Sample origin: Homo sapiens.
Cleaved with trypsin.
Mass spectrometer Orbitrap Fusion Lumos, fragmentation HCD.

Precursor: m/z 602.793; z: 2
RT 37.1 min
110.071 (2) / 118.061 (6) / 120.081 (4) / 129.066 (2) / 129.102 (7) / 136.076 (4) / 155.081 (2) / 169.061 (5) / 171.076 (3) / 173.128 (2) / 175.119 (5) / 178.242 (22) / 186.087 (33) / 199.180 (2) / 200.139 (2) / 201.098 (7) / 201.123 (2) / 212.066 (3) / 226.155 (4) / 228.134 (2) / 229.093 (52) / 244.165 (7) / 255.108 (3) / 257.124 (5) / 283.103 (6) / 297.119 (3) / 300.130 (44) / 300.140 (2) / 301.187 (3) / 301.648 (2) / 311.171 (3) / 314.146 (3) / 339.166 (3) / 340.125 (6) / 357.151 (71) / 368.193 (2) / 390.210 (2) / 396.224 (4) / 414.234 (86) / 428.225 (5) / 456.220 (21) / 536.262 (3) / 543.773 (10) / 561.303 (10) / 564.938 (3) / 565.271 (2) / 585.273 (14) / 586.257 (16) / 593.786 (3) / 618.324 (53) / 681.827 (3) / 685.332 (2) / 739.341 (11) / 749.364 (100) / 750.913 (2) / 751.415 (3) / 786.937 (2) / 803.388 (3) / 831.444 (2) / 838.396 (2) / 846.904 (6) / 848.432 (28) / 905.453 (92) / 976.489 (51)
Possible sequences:
1. [Carbamyl]-GQAGVMGFP[Oxidation]GPK [fairly high]
Mods: carbamylation on the N-terminus and oxidation on P9 | Formula: C52H81N15O16S | Monoisotopic mass: 1203.5706 Da | Intensity explained: 78% | Protein match: Collagen alpha-1(I) chain (COL1A1, P02452) | Order not fixed by the main ion series: G1-Q2, P11-K12
Peak annotations: immonium F = 120.081; internal AG = 129.066; y1-H2O = 129.102; internal GP = 155.081; internal P[Oxidation]G = 171.076; a2 = 201.098; b2-NH3 = 212.066; y2-H2O = 226.155; internal AGV = 228.134; b2 = 229.093; y2 = 244.165; internal QAG = 257.124; b3-NH3 = 283.103; b3 = 300.130; y3 = 301.187; b4-NH3 = 340.125; b4 = 357.151; y4-H2O = 396.224; y4 = 414.234; a5 = 428.225; b5 = 456.220; y5 = 561.303; precursor-H2O 2+ = 593.786; y6 = 618.324; y7 = 749.364; y8 = 848.432; y9 = 905.453; y10 = 976.489